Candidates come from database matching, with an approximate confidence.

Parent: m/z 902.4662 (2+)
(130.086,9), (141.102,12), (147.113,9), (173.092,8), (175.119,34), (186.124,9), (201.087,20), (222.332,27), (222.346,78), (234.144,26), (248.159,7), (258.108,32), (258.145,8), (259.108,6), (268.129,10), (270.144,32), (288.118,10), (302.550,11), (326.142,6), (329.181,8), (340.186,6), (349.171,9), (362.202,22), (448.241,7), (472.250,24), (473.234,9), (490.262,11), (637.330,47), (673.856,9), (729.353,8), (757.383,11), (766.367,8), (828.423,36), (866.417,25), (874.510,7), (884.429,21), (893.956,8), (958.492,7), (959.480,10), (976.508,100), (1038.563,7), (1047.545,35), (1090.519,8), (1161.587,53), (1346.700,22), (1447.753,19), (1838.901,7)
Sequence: AEGVTK[Carbamidomethyl]NAPLEFQNTK
Estimated probability: 0.90
Alternative assignments: none
Modified residues: carbamidomethylation on K6
Precursor error: +0.9 ppm
Explained intensity: 61%
Bonds covered: 13 of 15
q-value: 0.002
Protein match: Oxygen-evolving enhancer protein 1, chloroplastic (KK1_032942, A0A151RSK5)
Position in protein: 144-159
Taxon: Cajanus cajan
Observed mass: 1802.918 Da
Assigned peaks: {"147.113": "y1", "248.159": "y2", "362.202": "y3", "490.262": "y4", "637.330": "y5", "766.367": "y6", "976.508": "y8", "1047.545": "y9", "1161.587": "y10", "1346.700": "y11", "673.856": "y11^2", "1447.753": "y12", "201.087": "b2", "258.108": "b3", "757.383": "b7", "828.423": "b8", "1038.563": "b10", "130.086": "y1-NH3", "472.250": "y4-H2O", "473.234": "y4-NH3", "958.492": "y8-H2O", "959.480": "y8-NH3", "173.092": "a2", "893.956": "parent-NH3^2", "258.145": "int GVT", "340.186": "int PLE", "729.353": "int PLEFQN"}

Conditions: The sample material stems from Cajanus cajan. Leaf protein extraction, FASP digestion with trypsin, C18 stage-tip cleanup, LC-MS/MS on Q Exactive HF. Enzymatic digestion was performed using trypsin. The instrument used was Q Exactive HF.